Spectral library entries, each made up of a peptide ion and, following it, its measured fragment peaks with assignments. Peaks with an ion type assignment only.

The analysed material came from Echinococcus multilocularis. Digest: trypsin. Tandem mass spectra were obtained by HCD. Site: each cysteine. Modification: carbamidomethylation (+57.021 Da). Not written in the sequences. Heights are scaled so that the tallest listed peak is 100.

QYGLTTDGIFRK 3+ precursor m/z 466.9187
peak 101.071 14.5 "a1"
peak 120.081 100.0 "imm(F)"
peak 129.102 86.0 "y1-H2O"
peak 130.086 43.9 "y1-NH3"
peak 136.076 59.6 "imm(Y)"
peak 147.113 44.5 "y1"
peak 264.135 10.8 "a2"
peak 275.102 14.8 "b2-NH3"
peak 310.698 9.7 "y5²⁺"
peak 331.139 11.2 "b3-H2O"
peak 444.224 13.5 "b4-H2O"
peak 450.282 44.0 "y3"
peak 469.264 15.0 "y8²⁺"
peak 620.388 51.6 "y5"
peak 735.417 38.8 "y6"
peak 836.463 15.9 "y7"
peak 937.511 13.0 "y8"
Probability: 0.99

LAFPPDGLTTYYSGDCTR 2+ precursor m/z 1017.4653
peak 157.134 3.2 "a2"
peak 175.119 7.8 "y1"
peak 185.128 9.4 "b2"
peak 213.087 3.6 "internal-PD"
peak 217.134 6.6 "internal-FP-CO"
peak 245.129 3.3 "internal-FP"
peak 270.109 4.4 "internal-PDG"
peak 310.141 7.1 "internal-PPD"
peak 314.188 4.3 "b3-H2O"
peak 367.159 3.4 "internal-PPDG"
peak 436.198 13.1 "y3"
peak 480.245 6.8 "internal-PPDGL"
peak 608.246 4.1 "y5"
peak 695.274 9.2 "y6"
peak 803.342 8.5 "y14²⁺"
peak 842.872 8.1 "y15-H2O²⁺"
peak 851.872 100.0 "y15²⁺"
peak 858.340 13.7 "y7"
peak 1021.403 9.8 "y8"
peak 1122.448 13.6 "y9"
peak 1223.497 17.7 "y10"
peak 1336.582 3.0 "y11"
peak 1393.605 11.3 "y12"
peak 1508.628 4.1 "y13"
peak 1605.695 15.8 "y14"
peak 1702.736 3.5 "y15"
Probability: 0.99

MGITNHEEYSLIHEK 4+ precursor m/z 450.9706
peak 129.102 55.2 "y1-H2O"
peak 130.087 20.5 "y1-NH3"
peak 136.076 100.0 "imm(Y)"
peak 147.113 30.8 "y1"
peak 189.070 10.7 "b2"
peak 207.113 69.5 "y3²⁺"
peak 258.145 25.3 "y2-H2O"
peak 276.156 23.8 "y2"
peak 353.156 14.9 "internal-TNH"
peak 413.214 61.4 "y3"
peak 482.199 13.3 "internal-TNHE"
peak 526.298 32.4 "y4"
peak 639.391 18.0 "y5"
peak 642.817 15.1 "y10²⁺"
peak 726.415 25.8 "y6"
peak 1018.510 10.6 "y8"
Probability: 0.99

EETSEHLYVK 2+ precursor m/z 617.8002
peak 86.097 18.4 "imm(L/I)"
peak 102.055 28.7 "a1"
peak 110.072 38.9 "imm(H)"
peak 129.103 78.3 "y1-H2O"
peak 130.086 66.1 "y1-NH3"
peak 136.076 31.9 "imm(Y)"
peak 147.113 100.0 "y1"
peak 189.088 7.3 "internal-TS"
peak 231.098 52.5 "a2"
peak 241.082 37.0 "b2-H2O"
peak 246.181 33.0 "y2"
peak 251.150 10.2 "internal-HL"
peak 259.092 26.7 "b2"
peak 342.131 11.3 "b3-H2O"
peak 354.141 10.9 "internal-SEH"
peak 409.244 28.7 "y3"
peak 414.215 9.4 "internal-HLY"
peak 438.236 11.1 "y7²⁺"
peak 455.192 7.7 "internal-TSEH"
peak 467.227 10.5 "internal-SEHL"
peak 488.758 15.5 "y8²⁺"
peak 522.330 21.5 "y4"
peak 544.276 8.8 "y9-H2O²⁺"
peak 608.799 22.3 "precursor-H2O²⁺"
peak 659.386 22.0 "y5"
peak 695.261 29.7 "b6-H2O"
peak 808.347 27.7 "b7-H2O"
peak 826.358 8.9 "b7"
peak 875.458 23.7 "y7"
peak 971.407 20.7 "b8-H2O"
peak 976.512 26.0 "y8"
Probability: 0.99